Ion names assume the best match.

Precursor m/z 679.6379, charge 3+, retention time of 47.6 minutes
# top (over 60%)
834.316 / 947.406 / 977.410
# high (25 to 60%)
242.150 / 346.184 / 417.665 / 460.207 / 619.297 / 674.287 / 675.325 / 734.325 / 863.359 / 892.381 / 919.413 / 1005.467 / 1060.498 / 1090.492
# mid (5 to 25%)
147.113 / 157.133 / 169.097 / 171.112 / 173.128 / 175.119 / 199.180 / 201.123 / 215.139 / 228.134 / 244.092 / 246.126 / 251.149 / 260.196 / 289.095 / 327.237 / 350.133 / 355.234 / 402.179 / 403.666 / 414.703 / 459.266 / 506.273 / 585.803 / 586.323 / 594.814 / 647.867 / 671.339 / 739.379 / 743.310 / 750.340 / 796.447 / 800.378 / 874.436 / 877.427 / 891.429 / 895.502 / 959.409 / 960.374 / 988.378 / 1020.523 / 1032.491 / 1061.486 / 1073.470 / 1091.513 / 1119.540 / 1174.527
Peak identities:
y1: 175.119
y3: 346.184
y4: 459.266
y5: 619.297
y6: 734.325
y7: 863.359
y8: 977.410
y9: 1090.492
b5: 674.287
b6: 834.316
b6^2: 417.665
b7: 947.406
b8: 1060.498
b9: 1174.527
y8-H2O: 959.409
y8-NH3: 960.374
y9-NH3: 1073.470
a7: 919.413
a8: 1032.491
int(IG): 171.112
int(IN): 228.134
int(NE): 244.092
Proposed peptide: C[Carbamidomethyl]ERVEC[Carbamidomethyl]IINEDC[Carbamidomethyl]IGNR
Confidence in the match: 0.99
Intensity explained: 53%
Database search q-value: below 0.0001
Protein match: EGF-like domain-containing protein (A0A7M7H6K5)
Residues: 70-85
Organism: Nasonia vitripennis
Measured neutral mass: 2035.892 Da
Order not fixed by the main ion series: C1-E5, G14-N15

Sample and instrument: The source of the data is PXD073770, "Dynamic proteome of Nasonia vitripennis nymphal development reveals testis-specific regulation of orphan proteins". The sample originates from Nasonia vitripennis. For digestion, trypsin was used. The instrument used was Q Exactive HF.